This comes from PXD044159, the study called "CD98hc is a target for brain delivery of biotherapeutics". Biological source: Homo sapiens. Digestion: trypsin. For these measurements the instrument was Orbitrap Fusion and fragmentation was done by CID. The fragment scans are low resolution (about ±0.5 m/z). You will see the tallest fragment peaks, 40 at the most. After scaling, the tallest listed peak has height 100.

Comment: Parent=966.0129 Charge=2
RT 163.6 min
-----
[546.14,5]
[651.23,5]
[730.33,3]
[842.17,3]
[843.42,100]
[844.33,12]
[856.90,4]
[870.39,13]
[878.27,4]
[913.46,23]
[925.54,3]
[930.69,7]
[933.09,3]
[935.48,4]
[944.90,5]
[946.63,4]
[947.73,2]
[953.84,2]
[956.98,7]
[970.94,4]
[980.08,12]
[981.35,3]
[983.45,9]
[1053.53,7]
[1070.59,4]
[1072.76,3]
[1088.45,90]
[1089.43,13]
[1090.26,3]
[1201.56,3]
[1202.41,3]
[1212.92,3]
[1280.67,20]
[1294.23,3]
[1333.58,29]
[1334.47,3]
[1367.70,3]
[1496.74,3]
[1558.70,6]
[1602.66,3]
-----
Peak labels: y6 at 651.23, y8 +NI at 878.27, y10 +PI at 1088.45, y11 +I at 1201.56, y16 at 1602.66, b6 at 730.33, b7 +I at 843.42, b9 +PI at 1053.53, b11 +NI at 1280.67, b12 +S at 1367.70, b13 +E at 1496.74, y5-H2O at 546.14, y10-H2O at 1070.59, parent-H2O++ at 956.98, b7 13C at 844.33, y10 13C at 1089.43
Assignment: [+229.1629]-VGSAADIPINISETDLS (90%)
Chemical formula: C80[13C]4H140N19[15N]O31 | Explained intensity: 65% | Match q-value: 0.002 | Protein: Filamin-A (FLNA, P21333) | Location: 1965-1981